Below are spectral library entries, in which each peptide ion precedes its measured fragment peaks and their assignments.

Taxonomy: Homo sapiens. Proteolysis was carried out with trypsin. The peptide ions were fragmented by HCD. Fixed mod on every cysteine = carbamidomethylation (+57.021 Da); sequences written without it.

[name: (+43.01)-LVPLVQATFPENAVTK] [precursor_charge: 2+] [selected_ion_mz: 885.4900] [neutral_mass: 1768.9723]
#mz	Abund (%)	label
129.10	46	a1
143.08	4
147.11	8	y1
148.54	4
157.10	36	b1
176.86	4
183.15	68	int(PL-CO)
211.14	100	int(PL)
228.13	6	int(VQ)
242.15	4
248.16	18	y2
256.17	21	b2
282.22	8
310.21	45	int(VPL)
313.19	5
341.14	9	int(PEN)
347.23	7	y3
353.22	7	b3
412.18	19	int(PENA)
418.27	5	y4
438.27	30	int(PLVQ)
466.31	4	b4
502.92	4
509.31	11	int(PLVQA)
511.25	8	int(PENAV)
532.31	8	y5
568.91	5
662.33	9
739.41	5
758.41	76	y7
760.58	5
905.47	27	y8
1006.52	25	y9
1077.55	33	y10
1187.61	5	y11-H2O
1188.59	11	y11-NH3
1205.62	9	y11
1244.02	6
1304.68	8	y12
1467.26	5
1775.70	6
$$$$
How sure: 0.99